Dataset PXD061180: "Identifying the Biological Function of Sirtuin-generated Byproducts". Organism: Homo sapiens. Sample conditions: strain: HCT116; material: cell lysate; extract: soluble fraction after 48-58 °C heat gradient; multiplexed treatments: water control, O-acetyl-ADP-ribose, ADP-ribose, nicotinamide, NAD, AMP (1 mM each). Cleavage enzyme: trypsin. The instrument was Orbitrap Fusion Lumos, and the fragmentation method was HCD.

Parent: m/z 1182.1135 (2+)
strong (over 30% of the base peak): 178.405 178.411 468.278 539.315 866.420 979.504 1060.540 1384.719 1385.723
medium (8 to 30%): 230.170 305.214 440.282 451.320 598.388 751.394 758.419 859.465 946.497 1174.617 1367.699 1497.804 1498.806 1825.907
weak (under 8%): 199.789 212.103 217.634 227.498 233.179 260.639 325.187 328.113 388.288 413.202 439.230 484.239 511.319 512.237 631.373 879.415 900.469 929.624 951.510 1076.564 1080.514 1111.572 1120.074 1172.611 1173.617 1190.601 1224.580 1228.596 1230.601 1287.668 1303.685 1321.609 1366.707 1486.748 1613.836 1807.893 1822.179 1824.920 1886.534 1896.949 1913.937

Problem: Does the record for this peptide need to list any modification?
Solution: Yes, the peptide carries a TMTpro tag on the N-terminus, carbamidomethylation on C13 and a TMTpro tag on K15.

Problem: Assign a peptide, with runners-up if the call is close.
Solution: [+304.2071]-YAPDDIPNINSTC[+57.0215]FK[+304.2071] (confidence 0.99)

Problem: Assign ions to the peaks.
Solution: b5 866.420 | b1 468.278 | b2 539.315 | y9 iso1 1385.723 | y9 1384.719 | b6 979.504 | y6 1060.540 | y1 451.320 | y2 598.388 | a1 440.282 | y3 758.419 | intact tag 305.214 | b4 751.394 | y10 iso1 1498.806 | y5 946.497 | y4 859.465 | y10 1497.804 | y9-NH3 1367.699 | y7 iso1 1174.617 | y7 1173.617 | a2 511.319 | b8 1190.601 | y13 1824.920 | b9 1303.685 | int IPN 325.187 | int PN 212.103 | a6 951.510 | int PDD 328.113 | y8 1287.668 | b7 1076.564 | y13-NH3 1807.893 | b11-H2O 1486.748 | int PNIN 439.230 | y9-H2O 1366.707